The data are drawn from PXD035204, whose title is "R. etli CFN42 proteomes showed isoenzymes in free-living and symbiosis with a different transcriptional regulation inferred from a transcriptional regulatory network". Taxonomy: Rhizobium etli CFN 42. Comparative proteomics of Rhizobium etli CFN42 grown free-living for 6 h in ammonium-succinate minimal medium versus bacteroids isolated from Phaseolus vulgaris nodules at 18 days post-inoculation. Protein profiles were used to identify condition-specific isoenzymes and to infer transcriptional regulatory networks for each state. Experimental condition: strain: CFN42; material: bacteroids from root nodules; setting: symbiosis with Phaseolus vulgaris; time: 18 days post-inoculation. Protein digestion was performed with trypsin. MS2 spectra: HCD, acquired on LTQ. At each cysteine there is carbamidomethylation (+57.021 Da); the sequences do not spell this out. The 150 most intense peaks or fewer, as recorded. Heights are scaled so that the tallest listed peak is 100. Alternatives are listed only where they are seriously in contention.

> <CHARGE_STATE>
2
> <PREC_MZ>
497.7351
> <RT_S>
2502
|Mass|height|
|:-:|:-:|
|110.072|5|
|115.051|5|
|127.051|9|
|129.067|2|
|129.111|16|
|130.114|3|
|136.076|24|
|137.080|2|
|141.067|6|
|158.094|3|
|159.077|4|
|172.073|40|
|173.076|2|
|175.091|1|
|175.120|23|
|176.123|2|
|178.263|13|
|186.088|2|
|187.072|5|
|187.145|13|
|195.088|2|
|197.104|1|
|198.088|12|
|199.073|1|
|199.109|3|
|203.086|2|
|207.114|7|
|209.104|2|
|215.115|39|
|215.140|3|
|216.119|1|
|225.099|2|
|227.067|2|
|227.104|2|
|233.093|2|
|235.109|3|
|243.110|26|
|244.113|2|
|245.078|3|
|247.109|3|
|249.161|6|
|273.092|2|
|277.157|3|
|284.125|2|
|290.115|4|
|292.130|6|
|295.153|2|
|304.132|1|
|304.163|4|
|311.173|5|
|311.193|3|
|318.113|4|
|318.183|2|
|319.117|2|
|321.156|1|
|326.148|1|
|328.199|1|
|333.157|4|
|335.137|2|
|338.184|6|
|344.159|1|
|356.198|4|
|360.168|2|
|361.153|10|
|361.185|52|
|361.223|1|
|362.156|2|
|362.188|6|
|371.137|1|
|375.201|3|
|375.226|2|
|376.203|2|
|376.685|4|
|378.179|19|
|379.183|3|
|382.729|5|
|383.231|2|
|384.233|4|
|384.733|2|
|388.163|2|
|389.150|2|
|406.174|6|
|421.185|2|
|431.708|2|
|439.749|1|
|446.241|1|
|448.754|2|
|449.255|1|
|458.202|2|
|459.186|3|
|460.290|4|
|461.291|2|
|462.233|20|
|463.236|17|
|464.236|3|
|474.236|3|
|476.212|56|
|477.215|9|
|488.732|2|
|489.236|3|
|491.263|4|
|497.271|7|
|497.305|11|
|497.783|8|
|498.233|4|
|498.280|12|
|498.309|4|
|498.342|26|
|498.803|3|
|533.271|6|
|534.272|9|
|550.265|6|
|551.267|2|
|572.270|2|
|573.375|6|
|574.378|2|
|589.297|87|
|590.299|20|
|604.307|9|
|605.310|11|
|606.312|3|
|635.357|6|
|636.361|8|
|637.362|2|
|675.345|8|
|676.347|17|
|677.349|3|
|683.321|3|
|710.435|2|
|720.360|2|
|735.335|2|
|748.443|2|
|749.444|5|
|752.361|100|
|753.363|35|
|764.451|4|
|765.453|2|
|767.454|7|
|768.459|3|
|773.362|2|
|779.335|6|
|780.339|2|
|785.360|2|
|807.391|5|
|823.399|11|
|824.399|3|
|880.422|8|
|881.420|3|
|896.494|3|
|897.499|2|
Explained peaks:
| m/z | ion |
|---|---|
| 752.361 | y6 |
| 589.297 | y5 |
| 476.212 | y4 |
| 361.185 | y3 |
| 172.073 | b3 |
| 215.115 | a4 |
| 753.363 | y6 13C |
| 243.110 | b4 |
| 136.076 | imm Y |
| 175.120 | y1 |
| 590.299 | y5 13C |
| 378.179 | a5 |
| 823.399 | y7 |
| 477.215 | y4 13C |
| 880.422 | y8 |
| 207.114 | int. AY-CO |
| 249.161 | int. YL-CO |
| 362.188 | y3 13C |
| 406.174 | b5 |
| 292.130 | int. GAY |
| 115.051 | b2 |
| 304.163 | y2 |
| 376.685 | y6²⁺ |
| 158.094 | y1-NH3 |
| 881.420 | y8 13C |
| 235.109 | int. AY |
| 824.399 | y7 13C |
| 277.157 | int. YL |
| 379.183 | a5 13C |
| 489.236 | parent-H2O²⁺ 13C |
| 459.186 | y4-NH3 |
| 572.270 | y5-NH3 |
| 488.732 | parent-H2O²⁺ |
| 735.335 | y6-NH3 |
| 176.123 | y1 13C |
| 244.113 | b4 13C |
| 137.080 | imm Y 13C |
| 129.067 | int. GA |
| 431.708 | y8-H2O²⁺ |
| 295.153 | y5²⁺ |
| 388.163 | b5-H2O |
| 458.202 | y4-H2O |
| 186.088 | int. GGA |
| 173.076 | b3 13C |
| 225.099 | b4-H2O |
| 344.159 | y3-NH3 |
| 216.119 | a4 13C |
Candidate peptides:
- GGGAYLDGER, probability 99%
Precursor mass error: +4.1 ppm; From protein: Inositol-1-monophosphatase (suhBb, Q2K236); Position in protein: 144-153; Residues whose order the peaks leave open: none
Probably mixed in: DAMAAAASER, 2+, precursor 496.73. Ions: b2 187.072, b3 318.113, b4 389.150, y4 462.233, y5 533.271, y6 604.307, y7 675.345